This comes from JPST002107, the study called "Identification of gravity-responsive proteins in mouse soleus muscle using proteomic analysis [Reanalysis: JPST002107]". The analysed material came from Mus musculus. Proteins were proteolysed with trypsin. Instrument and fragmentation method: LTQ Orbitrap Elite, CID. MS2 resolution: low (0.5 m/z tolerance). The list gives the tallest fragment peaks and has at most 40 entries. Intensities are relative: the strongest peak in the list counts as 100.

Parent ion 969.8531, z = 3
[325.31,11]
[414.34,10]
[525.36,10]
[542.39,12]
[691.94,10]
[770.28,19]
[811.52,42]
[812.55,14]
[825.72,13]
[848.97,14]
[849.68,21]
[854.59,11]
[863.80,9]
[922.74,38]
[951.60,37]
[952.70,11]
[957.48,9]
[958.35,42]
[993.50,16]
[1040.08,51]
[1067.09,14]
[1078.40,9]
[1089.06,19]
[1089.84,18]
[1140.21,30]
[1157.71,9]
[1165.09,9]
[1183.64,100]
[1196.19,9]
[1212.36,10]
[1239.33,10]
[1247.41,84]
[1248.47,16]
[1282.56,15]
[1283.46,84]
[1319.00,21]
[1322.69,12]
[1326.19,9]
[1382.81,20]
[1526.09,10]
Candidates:
1) LSAAAQSTVYAFSARPLTGGEPVSLGSLR via the M+1 peak | less likely
Measured neutral mass: 2906.537 Da (M+1 peak)
Peak identities: 957.48: y_9, 1382.81: y_14, 691.94: y_14++, 770.28: y_15++, 848.97: y_17++, 922.74: y_18++, 958.35: y_19++, 1247.41: y_24++, 1282.56: y_25++, 542.39: b_6, 811.52: b_16++, 325.31: b_4-H2O, 525.36: b_6-NH3, 414.34: b_5 or y_4-H2O